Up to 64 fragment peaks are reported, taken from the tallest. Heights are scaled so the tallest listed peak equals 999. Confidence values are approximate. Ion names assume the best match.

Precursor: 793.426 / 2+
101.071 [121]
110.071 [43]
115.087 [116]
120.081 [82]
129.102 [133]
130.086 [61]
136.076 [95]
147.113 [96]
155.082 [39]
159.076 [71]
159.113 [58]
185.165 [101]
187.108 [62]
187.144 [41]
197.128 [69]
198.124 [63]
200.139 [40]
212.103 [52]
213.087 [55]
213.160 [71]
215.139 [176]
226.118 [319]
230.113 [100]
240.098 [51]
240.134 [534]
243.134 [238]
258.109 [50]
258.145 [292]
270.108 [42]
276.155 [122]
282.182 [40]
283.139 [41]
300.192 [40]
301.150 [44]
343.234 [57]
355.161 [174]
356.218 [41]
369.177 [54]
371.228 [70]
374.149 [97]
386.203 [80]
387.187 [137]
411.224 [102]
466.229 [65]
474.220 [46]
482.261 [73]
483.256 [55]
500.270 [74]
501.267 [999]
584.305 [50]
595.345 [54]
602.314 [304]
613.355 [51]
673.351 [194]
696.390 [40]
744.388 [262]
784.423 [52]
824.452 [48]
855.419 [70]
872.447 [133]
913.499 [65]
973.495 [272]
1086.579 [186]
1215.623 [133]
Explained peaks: y1 +K (147.113), y2 +E (276.155), y4 +PQ (501.267), y5 +T (602.314), y6 +A (673.351), y7 +A (744.388), y8 +Q (872.447), y9 +T (973.495), y10 +L (1086.579), y11 +E (1215.623), b2 +AS (159.076), b3 +V (258.145), b4 +L (371.228), b5 +E (500.270), b6 +L (613.355), b9 +TQA (913.499), y1-18 (129.102), y1-17 (130.086), y3-18 (386.203), y3-17 (387.187), y4-18 (483.256), y5-18 (584.305), y8-17 (855.419), b3-18 (240.134), b5-18 (482.261), b6-18 (595.345), b7-18 (696.390), b8-18 (824.452), a4 (343.234), parent-18^2+ (784.423), internal SV-28 (159.113), internal VL-28 (185.165), internal SV (187.108), internal LT-28 (187.144), internal LT-18 (197.128), internal PQ-28 (198.124), internal TQ-18 (212.103), internal VL (213.160), internal LT (215.139), internal PQ (226.118), internal TQ (230.113), internal QE-18 (240.098), internal LE (243.134), internal QE (258.109), internal SVL-18 (282.182), internal TQA-18 (283.139), internal SVL (300.192), internal TQA (301.150), internal PQE (355.161), internal LEL (356.218), imm(Q) (101.071)
Assignment: ASVLELTQAATPQEK - 99%
Modifications: none
Elemental formula: C68H116N18O25
Intensity explained: 88%
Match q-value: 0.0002
Organism: Brugia malayi
Neutral mass: 1584.837 Da
Order not fixed by the main ion series: A1-S2, P12-Q13

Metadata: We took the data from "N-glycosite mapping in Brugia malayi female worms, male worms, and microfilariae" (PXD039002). The sample is from Brugia malayi. Experimental condition: material: microfilariae; time: microfilariae; treatment: PNGase F deglycosylation in 18O water; extract: total tryptic peptides (no enrichment). Proteins were cut into peptides with trypsin. Acquired on Q Exactive with HCD.